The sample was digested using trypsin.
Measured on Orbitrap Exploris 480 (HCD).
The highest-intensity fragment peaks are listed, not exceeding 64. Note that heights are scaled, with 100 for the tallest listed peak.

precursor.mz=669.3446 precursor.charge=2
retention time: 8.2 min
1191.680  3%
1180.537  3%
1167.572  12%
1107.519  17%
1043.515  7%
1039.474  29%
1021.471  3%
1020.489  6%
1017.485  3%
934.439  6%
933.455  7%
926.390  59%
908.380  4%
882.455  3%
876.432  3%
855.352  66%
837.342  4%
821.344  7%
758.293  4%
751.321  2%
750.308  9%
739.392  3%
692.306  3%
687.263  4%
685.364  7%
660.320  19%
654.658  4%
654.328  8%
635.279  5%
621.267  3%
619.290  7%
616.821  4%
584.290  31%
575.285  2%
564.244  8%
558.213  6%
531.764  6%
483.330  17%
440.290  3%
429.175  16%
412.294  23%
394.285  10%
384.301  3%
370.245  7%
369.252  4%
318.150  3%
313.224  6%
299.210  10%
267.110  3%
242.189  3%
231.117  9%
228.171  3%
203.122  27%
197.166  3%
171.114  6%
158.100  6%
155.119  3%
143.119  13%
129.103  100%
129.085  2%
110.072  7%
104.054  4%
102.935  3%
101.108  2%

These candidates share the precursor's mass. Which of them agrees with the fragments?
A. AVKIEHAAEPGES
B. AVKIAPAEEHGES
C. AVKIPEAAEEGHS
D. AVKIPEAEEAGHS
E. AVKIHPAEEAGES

Candidate B: AVKIAPAEEHGES.

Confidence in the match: very high, 99%
Assignments: 429.175 -> y(4), 558.213 -> y(5), 687.263 -> y(6), 758.293 -> y(7), 855.352 -> y(8), 926.390 -> y(9), 1039.474 -> y(10), 1167.572 -> y(11), 584.290 -> y(11)(2+), 171.114 -> b(2), 299.210 -> b(3), 412.294 -> b(4), 483.330 -> b(5), 616.821 -> b(12)(2+), 837.342 -> y(8)-18, 908.380 -> y(9)-18, 1021.471 -> y(10)-18, 575.285 -> y(11)-18(2+), 394.285 -> b(4)-18, 143.119 -> a(2), 384.301 -> a(4), 228.171 -> int VK, 242.189 -> int KI, 267.110 -> int EH, 313.224 -> int KIA, 564.244 -> int PAEEH, 621.267 -> int PAEEHG, 101.108 -> imm(K), 110.072 -> imm(H)